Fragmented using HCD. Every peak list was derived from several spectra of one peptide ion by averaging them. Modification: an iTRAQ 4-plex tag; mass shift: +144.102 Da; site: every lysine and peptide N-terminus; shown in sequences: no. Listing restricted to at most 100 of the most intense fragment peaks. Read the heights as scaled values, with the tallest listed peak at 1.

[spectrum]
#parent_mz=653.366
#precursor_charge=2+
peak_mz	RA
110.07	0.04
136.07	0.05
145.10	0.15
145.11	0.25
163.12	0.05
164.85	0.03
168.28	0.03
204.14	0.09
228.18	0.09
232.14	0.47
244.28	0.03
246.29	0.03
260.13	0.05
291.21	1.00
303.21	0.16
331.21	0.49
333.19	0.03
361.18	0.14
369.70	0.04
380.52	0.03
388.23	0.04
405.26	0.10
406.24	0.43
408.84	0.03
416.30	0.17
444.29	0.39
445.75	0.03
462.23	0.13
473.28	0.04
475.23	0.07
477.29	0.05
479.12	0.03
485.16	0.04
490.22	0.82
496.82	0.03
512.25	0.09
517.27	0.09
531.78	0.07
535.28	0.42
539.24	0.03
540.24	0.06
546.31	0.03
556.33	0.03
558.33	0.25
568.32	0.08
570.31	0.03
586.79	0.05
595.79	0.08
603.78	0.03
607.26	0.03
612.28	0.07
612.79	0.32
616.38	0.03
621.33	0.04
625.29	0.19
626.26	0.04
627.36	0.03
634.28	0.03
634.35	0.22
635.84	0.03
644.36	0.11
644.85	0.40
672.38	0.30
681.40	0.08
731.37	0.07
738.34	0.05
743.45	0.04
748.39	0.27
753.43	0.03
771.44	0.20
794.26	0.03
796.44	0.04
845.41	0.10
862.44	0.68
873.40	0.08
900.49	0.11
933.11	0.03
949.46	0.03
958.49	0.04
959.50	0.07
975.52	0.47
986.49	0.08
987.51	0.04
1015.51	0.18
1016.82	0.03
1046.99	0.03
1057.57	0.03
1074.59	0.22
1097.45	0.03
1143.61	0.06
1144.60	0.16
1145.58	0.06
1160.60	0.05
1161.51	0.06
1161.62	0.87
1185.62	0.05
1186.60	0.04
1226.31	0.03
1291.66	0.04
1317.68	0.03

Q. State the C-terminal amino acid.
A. Lysine, K.

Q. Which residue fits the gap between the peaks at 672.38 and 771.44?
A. The step is 99.06; valine (V) has residue mass 99.07 and matches it.

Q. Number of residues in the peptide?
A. A total of 9 residues.

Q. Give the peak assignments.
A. {"y1 +K": 291.21, "y2 +D": 406.24, "y3 +E": 535.28, "y4 +V": 634.35, "y5 +N": 748.39, "y6 +N": 862.44, "y7 +L": 975.52, "y8 +V": 1074.59, "b1 +S": 232.14, "b2 +V": 331.21, "b3 +L": 444.29, "b4 +N": 558.33, "b5 +N": 672.38, "b6 +V": 771.44, "b7 +E": 900.49, "b8 +D": 1015.51, "y2-H2O": 388.23, "y3-H2O": 517.27, "y5-NH3": 731.37, "y6-NH3": 845.41, "y7-NH3": 958.49, "b6-H2O": 753.43, "a1": 204.14, "a2": 303.21, "a3": 416.30, "a6": 743.45, "a8": 987.51, "precursor-H2O²⁺": 644.36, "precursor-NH3²⁺": 644.85, "intact tag": 145.11}

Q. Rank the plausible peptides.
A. SVLNNVEDK
P(correct): 99%